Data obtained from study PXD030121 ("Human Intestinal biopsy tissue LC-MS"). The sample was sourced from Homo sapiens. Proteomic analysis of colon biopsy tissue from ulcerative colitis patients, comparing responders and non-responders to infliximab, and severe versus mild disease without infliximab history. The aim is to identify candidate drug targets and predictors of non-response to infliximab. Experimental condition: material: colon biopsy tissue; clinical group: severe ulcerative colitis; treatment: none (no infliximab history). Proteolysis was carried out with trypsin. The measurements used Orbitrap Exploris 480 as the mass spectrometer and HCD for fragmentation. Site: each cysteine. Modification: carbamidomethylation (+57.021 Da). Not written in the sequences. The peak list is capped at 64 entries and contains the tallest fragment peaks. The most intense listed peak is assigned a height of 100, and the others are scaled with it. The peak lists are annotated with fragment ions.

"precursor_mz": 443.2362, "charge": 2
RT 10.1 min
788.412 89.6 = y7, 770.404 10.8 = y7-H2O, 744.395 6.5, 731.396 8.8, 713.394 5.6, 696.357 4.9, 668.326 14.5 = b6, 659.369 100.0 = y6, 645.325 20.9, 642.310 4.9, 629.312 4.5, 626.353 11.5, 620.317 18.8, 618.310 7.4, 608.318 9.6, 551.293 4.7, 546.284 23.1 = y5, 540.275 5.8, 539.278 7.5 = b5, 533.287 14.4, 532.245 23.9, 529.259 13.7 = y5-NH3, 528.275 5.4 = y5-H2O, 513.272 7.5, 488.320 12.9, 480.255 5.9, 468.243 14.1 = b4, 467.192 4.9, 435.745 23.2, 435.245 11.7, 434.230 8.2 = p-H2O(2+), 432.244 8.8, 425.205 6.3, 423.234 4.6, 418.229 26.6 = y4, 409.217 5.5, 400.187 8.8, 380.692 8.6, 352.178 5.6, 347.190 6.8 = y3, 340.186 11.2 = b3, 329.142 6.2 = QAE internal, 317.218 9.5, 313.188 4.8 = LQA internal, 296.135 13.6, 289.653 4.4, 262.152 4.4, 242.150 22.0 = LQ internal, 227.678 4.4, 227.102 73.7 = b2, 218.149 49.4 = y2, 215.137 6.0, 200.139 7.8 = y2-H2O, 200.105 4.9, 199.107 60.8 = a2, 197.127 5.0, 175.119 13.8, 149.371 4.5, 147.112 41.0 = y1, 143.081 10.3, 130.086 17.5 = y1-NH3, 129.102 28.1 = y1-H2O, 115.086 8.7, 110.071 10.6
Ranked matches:
- PELQAEAK, 0.99
Theoretical neutral mass: 884.4603 Da | Error: -2.8 ppm | Explained intensity: 64% | Bonds covered: 7 of 7 | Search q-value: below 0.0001 | Species: Homo sapiens | Measured neutral mass: 884.458 Da | Order taken from the database: none